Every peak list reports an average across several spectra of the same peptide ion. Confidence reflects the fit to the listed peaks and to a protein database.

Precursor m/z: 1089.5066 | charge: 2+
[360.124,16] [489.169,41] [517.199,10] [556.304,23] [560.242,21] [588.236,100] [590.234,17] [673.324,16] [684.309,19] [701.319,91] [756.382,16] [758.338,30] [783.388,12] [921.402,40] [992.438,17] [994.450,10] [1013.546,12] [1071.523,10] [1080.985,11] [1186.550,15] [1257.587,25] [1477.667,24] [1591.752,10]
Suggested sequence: AC(cam)QEVIGYADTDVAEFVYK
Assignment confidence: 99%
PTMs: carbamidomethylation on C2 | Elemental formula: C97H144N22O33S | Bonds covered: 10 of 18 | Order taken from the database: A1-Q3, T11-V13, A14-E15, F16-K19
Annotated peaks: 556.304 is y4, 756.382 is y6, 1071.523 is y9, 1186.550 is y10, 1257.587 is y11, 1477.667 is y13, 360.124 is b3, 489.169 is b4, 588.236 is b5, 701.319 is b6, 758.338 is b7, 921.402 is b8, 992.438 is b9, 560.242 is a5, 673.324 is a6, 1080.985 is parent-NH3++, 517.199 is internal C(cam)QEV

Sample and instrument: Material from Zea mays was analysed. The technique used to fragment the peptides was CID.